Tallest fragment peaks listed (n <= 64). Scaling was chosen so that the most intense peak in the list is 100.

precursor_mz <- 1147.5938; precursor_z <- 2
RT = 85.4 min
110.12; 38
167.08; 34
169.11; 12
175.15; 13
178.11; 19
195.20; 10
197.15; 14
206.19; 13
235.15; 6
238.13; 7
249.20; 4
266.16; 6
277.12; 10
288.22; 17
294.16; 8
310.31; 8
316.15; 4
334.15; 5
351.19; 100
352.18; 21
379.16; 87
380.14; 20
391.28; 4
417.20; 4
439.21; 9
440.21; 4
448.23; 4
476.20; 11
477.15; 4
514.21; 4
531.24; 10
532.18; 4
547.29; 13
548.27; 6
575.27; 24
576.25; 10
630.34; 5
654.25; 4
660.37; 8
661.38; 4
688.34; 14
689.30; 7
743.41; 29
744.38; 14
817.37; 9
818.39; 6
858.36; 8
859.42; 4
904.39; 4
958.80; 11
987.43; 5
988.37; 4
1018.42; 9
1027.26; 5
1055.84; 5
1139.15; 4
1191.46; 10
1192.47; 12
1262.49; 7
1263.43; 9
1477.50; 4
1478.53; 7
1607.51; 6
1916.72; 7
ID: LAGHPVIESQAGFEDLVNELR
Match confidence: 0.99
Modifications: none
Chemical formula: C101H160N28O33
Precursor mass error: +1.2 ppm
Bonds covered: 17 of 20
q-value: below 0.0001
From protein: Uncharacterized protein (SPN3US_0225, G5DEW8)
Protein positions: 141-161
Precursor neutral mass: 2293.173 Da
Order not fixed by the main ion series: L1-G3, G12-F13
Identified fragments: imm. H 110.12; b2-18 167.08; y1 175.15; y2 288.22; a4 351.19; b4 379.16; b4 iso1 380.14; y3 417.20; a5 448.23; b5 476.20; b5 iso1 477.15; y4-17 514.21; y4 531.24; y4 iso1 532.18; a6 547.29; b6 575.27; b6 iso1 576.25; y5 630.34; b13(2+) 654.25; a7 660.37; b7 688.34; b7 iso1 689.30; y6 743.41; y6 iso1 744.38; b8 817.37; b8 iso1 818.39; y7 858.36; y7 iso1 859.42; b9 904.39; y17(2+) 958.80; y8 987.43; y18(2+) 1027.26; y10 1191.46; y11 1262.49

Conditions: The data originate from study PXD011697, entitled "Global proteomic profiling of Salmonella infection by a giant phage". Species: Salmonella phage SPN3US. Conditions of this sample: material: cells; medium: M9CA medium with glucose. Protein cleavage by trypsin. Recorded on Orbitrap Fusion Lumos. Fragment m/z values are accurate only to about 0.5.